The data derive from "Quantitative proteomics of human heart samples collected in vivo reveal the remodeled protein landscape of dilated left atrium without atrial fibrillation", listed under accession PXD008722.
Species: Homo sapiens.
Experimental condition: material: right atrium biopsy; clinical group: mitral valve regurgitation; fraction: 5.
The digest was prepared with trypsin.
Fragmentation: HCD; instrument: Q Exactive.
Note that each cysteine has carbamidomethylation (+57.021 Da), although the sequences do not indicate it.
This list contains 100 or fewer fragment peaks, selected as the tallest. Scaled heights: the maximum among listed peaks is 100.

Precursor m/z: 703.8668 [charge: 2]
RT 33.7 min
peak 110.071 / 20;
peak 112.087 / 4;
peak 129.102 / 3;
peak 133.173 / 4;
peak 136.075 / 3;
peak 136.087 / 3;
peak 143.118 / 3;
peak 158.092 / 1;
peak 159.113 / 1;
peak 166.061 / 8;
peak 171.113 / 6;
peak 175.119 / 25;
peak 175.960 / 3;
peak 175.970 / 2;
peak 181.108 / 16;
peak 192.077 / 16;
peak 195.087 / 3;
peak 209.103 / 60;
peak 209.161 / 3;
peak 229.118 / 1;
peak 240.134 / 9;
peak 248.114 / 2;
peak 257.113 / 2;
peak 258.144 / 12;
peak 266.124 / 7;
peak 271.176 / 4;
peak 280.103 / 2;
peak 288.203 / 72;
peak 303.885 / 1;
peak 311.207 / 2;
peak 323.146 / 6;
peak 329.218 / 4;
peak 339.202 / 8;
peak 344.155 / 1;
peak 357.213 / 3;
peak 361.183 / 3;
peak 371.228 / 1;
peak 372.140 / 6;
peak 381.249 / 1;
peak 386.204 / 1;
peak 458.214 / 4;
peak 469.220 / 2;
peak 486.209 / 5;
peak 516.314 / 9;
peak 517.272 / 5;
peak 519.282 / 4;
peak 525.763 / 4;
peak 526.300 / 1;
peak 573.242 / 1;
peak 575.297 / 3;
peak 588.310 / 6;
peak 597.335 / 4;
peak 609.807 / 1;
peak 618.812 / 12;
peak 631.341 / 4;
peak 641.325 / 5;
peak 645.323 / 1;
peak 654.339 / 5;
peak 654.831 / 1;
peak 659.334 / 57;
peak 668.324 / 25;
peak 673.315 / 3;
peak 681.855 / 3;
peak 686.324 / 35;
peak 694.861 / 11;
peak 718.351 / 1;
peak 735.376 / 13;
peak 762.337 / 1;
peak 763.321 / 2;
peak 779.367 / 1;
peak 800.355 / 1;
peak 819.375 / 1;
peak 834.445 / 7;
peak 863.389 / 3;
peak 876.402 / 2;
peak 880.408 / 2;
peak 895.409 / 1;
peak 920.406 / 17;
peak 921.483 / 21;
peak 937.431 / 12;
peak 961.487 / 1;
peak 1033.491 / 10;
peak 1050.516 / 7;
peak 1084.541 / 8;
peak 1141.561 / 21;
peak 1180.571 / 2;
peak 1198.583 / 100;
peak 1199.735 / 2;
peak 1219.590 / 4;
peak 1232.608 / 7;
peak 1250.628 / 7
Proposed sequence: VASVLGTMEMGRR, 99%
Elemental formula: C57H103N19O18S2 | Monoisotopic mass: 1405.7170 Da | Mass error: +1.5 ppm | Matched intensity: 22% | Bond coverage: 8 of 12 | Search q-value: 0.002 | Protein: Aflatoxin B1 aldehyde reductase member 2 (AKR7A2, O43488) | Residues: 38-50 | Taxon: Homo sapiens | Neutral mass: 1405.719 Da | Order not fixed by the main ion series: V1-A2, M8-E9, M10-R12
Labelled peaks:
y1	175.119
y8-NH3	920.406
y11 2+	618.812
y8	937.431
b3	258.144
precursor-H2O 2+	694.861
y9-NH3	1033.491
b3-H2O	240.134
b4-H2O	339.202
y9	1050.516
b12	1232.608
b2	171.113
y4	519.282
immonium R-NH3	112.087
a4	329.218
y9 2+	525.763
y11-NH3	1219.590
y10 2+	575.297
y7-NH3	863.389
a2	143.118
b4	357.213
y8 2+	469.220
y7	880.408
internal-ASVL	371.228
y11-H2O 2+	609.807
y6-NH3	762.337
y6	779.367
y1-NH3	158.092
y12-H2O 2+	645.323